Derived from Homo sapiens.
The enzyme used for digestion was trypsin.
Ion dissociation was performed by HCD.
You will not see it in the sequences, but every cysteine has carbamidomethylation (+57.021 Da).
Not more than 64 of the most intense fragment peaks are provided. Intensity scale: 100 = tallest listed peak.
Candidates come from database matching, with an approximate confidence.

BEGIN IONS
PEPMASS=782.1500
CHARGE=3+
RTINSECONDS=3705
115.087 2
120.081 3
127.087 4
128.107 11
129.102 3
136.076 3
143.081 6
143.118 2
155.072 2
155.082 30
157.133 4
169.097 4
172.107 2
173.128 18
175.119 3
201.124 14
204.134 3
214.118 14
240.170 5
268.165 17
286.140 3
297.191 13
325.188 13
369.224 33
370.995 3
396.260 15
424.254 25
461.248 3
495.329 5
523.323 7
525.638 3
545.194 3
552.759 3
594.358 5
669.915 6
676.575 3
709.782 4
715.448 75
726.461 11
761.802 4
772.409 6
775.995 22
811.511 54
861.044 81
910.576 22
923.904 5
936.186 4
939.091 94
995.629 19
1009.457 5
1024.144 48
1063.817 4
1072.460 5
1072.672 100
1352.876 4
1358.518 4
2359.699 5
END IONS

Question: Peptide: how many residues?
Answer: Residue count: 22.

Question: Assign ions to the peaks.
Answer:
  175.12 y1 +R
  369.22 y3 +PP
  669.92 y11^2+
  726.46 y12^2+ +L
  776.00 y13^2+ +V
  811.51 y14^2+ +A
  861.04 y15^2+ +V
  910.58 y16^2+ +V
  939.09 y17^2+ +G
  995.63 y18^2+ +L
  1024.14 y19^2+ +G
  1072.67 y20^2+ +P
  715.45 y20^3+
  201.12 b2 +VT
  173.13 a2
  127.09 int. PG-CO
  155.08 int. PG
  268.17 int. PGL
  325.19 int. PGLG
  424.25 int. PGLGV
  523.32 int. PGLGVV
  120.08 immonium F

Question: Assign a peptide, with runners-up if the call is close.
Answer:
  VTPGLGVVAVLLLFLVVREPPR (fairly confident)